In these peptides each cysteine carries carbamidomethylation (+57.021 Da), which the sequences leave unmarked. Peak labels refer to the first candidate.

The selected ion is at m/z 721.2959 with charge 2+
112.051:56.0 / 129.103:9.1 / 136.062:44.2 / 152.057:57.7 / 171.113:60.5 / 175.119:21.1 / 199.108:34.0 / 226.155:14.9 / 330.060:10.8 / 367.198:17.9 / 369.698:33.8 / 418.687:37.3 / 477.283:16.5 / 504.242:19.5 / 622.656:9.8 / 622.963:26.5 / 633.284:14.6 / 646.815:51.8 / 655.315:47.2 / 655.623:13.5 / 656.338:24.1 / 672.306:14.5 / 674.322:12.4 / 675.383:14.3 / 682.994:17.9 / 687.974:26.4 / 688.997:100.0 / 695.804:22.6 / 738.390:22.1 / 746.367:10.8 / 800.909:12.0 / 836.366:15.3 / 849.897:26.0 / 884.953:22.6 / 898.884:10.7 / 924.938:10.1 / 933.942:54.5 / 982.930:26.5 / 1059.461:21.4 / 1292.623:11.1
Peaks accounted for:
m/z 504.242: y4
m/z 633.284: y5 +E
m/z 746.367: y6 +L
m/z 1059.461: y9-H3PO4
m/z 129.103: a2
m/z 672.306: parent-H3PO4^2
Proposed peptide: VGQDS(+79.97)ELENQDK (strong)
Molecular formula: C54H89N16O28P
Organism: Homo sapiens
Neutral mass: 1440.577 Da
Order not fixed by the main ion series: V1-E6, N9-K12

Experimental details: Species: Homo sapiens. Sample conditions: material: brain tissue, entorhinal cortex; clinical group: Alzheimer's disease (Braak stage III-IV); extract: Fe(III)-IMAC phosphopeptide enrichment. enzyme=trypsin. Which instrument and fragmentation? Q Exactive HF and HCD.